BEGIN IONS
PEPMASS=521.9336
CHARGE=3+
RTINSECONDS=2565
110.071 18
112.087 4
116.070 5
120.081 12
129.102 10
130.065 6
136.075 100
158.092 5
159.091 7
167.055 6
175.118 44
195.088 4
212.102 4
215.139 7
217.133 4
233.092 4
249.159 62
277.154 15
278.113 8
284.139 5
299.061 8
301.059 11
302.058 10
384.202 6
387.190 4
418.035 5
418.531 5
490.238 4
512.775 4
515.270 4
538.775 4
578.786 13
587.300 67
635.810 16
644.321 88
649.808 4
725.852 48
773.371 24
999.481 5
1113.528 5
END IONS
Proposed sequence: IYNPFRPWWER [99%]
PTMs: none | Monoisotopic mass: 1562.7783 Da | Matched intensity: 81% | Bond coverage: 7 of 10 | Protein match: Pancreatic alpha-amylase (AMY2A, P04746) | Position in protein: 66-76 | Organism: Homo sapiens | Measured neutral mass: 1562.779 Da | Order taken from the database: F5-R6, P7-W8, W9-E10
Fragment matches: y1+ at 175.118; y3+ at 490.238; y5+ at 773.371; y5++ at 387.190; y7++ at 538.775; y8++ at 587.300; y9++ at 644.321; y10++ at 725.852; b2+ at 277.154; y1-NH3+ at 158.092; y8-NH3++ at 578.786; y9-NH3++ at 635.810; a2+ at 249.159; internal NP at 212.102; internal YN at 278.113; internal PW at 284.139; internal NPFR at 515.270; R-NH3 immonium at 112.087; F immonium at 120.081; Y immonium at 136.075; W immonium at 159.091

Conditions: Source species: Homo sapiens. Sample details: material: urine; clinical group: healthy; extract: protein fraction (ultrafiltration retentate, digested); fraction: fraction 7-9; method: LC-MS/MS, Q Exactive. Fragmentation type: HCD.